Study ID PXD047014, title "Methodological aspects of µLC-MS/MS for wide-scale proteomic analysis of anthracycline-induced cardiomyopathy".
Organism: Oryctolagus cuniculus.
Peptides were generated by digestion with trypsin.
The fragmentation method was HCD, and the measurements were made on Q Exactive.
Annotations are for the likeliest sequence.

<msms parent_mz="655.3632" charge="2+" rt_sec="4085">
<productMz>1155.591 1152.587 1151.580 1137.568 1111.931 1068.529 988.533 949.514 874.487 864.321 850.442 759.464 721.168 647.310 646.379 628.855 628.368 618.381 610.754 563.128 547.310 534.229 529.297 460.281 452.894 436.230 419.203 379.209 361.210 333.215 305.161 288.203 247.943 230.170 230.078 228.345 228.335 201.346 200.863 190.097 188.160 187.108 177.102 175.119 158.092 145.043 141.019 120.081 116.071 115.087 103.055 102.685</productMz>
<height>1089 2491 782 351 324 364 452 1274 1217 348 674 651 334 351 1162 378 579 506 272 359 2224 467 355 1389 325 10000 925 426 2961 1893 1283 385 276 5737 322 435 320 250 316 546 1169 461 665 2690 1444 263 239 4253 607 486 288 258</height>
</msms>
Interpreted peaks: 175.119 (y(1)) | 379.209 (y(3)) | 436.230 (y(4)) | 850.442 (y(8)) | 949.514 (y(9)) | 361.210 (b(1)) | 460.281 (b(2)) | 547.310 (b(3)) | 646.379 (b(4)) | 759.464 (b(5)) | 874.487 (b(6)) | 988.533 (b(8)) | 158.092 (y(1)-NH3) | 305.161 (y(2)-NH3) | 419.203 (y(4)-NH3) | 534.229 (y(5)-NH3) | 647.310 (y(6)-NH3) | 529.297 (b(3)-H2O) | 628.368 (b(4)-H2O) | 333.215 (a(1)) | 618.381 (a(4)) | 187.108 (int. VS) | 230.078 (int. N[Deamidated]GG) | 120.081 (immonium F) | 230.170 (cleaved tag)
Leading candidate: [TMT6plex]-MVSVLN[Deamidated]GGFR
Match confidence: 99%
Mods: a TMT 6/10/11-plex tag on the N-terminus and deamidation on N6
Formula: C55[13C]4H97N14[15N]O16S
Calculated monoisotopic mass: 1308.7063 Da
Matched intensity: 76%
Source protein: Thiosulfate sulfurtransferase (TST, A0A5F9CUZ9)
Order taken from the database: none